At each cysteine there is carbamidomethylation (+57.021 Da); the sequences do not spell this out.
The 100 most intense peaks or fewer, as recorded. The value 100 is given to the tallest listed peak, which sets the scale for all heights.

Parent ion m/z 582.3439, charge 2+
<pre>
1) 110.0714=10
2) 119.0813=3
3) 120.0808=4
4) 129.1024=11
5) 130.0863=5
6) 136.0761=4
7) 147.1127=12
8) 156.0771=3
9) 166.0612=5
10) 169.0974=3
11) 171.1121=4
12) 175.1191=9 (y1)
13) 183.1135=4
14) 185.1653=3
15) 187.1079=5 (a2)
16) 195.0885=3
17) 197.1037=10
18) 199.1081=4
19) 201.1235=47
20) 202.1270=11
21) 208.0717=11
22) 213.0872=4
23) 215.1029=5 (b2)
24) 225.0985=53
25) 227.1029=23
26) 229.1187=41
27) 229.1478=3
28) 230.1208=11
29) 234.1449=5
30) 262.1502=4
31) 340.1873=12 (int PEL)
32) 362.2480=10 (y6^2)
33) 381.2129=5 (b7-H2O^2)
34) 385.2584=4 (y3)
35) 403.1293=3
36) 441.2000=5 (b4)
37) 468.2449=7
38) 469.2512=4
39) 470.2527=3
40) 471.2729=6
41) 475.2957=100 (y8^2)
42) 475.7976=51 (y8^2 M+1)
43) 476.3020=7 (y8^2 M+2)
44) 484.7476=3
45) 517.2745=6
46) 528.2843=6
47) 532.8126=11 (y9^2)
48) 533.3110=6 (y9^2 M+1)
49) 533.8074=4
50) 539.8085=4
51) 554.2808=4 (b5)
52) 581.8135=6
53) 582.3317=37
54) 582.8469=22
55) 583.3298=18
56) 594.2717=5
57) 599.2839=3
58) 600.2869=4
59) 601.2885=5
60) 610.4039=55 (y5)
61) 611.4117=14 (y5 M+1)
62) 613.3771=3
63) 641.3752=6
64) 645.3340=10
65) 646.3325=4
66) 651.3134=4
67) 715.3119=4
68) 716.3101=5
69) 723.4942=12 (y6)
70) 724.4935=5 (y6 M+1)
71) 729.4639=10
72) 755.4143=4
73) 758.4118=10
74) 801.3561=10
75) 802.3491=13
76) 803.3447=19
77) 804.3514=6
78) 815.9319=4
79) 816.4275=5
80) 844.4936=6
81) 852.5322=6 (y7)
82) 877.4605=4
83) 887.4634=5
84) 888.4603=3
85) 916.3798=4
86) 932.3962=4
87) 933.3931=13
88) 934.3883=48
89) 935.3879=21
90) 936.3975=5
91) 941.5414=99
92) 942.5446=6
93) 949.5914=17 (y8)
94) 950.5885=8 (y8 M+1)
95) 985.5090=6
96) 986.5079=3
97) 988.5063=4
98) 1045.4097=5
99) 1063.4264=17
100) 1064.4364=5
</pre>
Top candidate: VDPELPKPLR [99%]
PTMs: none
Theoretical neutral mass: 1162.6710 Da
Explained intensity: 30%
Precursor neutral mass: 1162.673 Da
Order taken from the database: P6-K7, P8-L9
Probably mixed in: RNLGSINTELQDVQR, 3+, precursor 581.65. Ions: y4 517.2745, b6 641.3752, y5 645.3340, b7 755.4143, y6 758.4118, y7 887.4634, b9 985.5090, y8 988.5063

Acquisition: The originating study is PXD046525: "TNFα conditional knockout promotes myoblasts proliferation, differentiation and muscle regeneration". Derived from Mus musculus. Proteolysis was carried out with trypsin. Acquisition: HCD on Orbitrap Exploris 480.